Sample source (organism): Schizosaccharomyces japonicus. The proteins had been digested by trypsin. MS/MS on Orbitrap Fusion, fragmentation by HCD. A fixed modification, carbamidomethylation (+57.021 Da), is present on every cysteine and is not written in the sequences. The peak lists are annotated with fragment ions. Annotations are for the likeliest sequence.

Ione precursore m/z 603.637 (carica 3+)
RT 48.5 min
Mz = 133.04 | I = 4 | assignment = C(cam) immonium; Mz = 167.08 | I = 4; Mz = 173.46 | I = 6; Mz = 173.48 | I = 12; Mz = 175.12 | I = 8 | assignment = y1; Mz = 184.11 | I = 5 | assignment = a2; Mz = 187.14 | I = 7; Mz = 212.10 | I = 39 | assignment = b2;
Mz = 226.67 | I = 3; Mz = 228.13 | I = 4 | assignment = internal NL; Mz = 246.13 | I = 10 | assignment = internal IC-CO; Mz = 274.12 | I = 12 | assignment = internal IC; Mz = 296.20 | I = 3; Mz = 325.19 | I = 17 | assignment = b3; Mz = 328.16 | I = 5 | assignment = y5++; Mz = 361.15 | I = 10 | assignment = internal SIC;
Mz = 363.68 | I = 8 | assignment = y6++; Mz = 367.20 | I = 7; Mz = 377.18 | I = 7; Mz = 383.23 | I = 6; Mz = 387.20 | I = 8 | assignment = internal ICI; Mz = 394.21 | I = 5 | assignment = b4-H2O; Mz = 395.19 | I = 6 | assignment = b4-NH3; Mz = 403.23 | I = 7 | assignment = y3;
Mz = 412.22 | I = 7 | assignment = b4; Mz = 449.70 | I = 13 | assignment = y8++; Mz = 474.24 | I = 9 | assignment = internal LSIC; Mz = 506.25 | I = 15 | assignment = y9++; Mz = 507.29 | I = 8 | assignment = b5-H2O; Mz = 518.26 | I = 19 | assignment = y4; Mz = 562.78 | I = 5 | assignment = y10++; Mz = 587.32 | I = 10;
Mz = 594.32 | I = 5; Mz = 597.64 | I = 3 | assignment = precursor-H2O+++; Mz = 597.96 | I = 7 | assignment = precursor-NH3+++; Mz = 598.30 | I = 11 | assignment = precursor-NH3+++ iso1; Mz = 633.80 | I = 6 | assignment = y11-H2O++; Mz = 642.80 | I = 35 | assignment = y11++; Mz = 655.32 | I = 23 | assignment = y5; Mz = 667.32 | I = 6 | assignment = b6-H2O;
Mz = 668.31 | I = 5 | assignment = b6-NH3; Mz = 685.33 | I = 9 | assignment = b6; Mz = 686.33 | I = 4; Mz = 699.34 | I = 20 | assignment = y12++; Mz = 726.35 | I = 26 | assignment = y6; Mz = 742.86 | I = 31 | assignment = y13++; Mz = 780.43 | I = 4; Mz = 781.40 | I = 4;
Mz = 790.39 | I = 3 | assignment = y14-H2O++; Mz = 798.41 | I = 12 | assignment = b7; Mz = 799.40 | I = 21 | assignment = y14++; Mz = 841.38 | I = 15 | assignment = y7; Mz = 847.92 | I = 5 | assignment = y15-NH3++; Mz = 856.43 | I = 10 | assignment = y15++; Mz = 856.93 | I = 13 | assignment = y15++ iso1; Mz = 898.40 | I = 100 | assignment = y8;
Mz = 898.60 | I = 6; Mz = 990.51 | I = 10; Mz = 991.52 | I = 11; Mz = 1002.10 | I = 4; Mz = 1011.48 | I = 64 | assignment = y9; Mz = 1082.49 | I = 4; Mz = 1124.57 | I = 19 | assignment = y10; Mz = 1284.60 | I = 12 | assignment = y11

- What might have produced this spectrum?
  PNLSICILGDAHDLDR - 99%